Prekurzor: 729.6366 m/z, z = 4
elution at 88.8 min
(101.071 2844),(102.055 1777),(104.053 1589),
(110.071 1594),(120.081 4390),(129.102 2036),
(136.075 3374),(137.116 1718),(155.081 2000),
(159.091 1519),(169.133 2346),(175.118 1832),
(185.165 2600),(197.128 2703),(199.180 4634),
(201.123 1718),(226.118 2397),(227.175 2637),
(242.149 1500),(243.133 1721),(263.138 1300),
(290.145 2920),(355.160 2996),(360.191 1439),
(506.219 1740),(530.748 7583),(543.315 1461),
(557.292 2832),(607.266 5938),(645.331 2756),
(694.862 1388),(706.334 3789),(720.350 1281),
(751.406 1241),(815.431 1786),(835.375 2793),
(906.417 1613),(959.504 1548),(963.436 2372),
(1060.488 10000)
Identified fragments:
101.071 → imm. Q
102.055 → imm. E
136.075 → imm. Y
155.081 → internal PG
169.133 → internal PV-28
175.118 → y1
197.128 → internal PV
199.180 → a2
201.123 → internal VT
226.118 → internal QP
227.175 → b2
242.149 → internal LQ
263.138 → internal VY
290.145 → y2
355.160 → internal PGAE
360.191 → internal PVY
506.219 → y4
530.748 → y10^2+
607.266 → y5
706.334 → y6
835.375 → y7
906.417 → y8
963.436 → y9
1060.488 → y10
Best match: LLPVYLNC(+57.02)VLKSDVLQPGAEVTTDDR (very likely)
Monoisotopic mass: 2914.5110 Da
Bonds covered: 10 of 25
Protein match: Protein transport protein Sec24C (SEC24C, P53992)
Residues: 903-928
Species: Homo sapiens

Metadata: Source organism: Homo sapiens. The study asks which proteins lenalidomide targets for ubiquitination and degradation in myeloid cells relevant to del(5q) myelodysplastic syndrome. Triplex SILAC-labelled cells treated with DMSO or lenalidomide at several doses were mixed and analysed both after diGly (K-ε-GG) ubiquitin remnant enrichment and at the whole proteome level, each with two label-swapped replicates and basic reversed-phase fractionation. Sample conditions: extract: whole proteome; method: triplex SILAC (light/medium/heavy), basic reversed-phase fractionation, Q Exactive; silac mix: light lenalidomide 1 uM, medium lenalidomide 10 uM, heavy DMSO; fraction: 07. Digest: trypsin. Fragment ions were generated by HCD.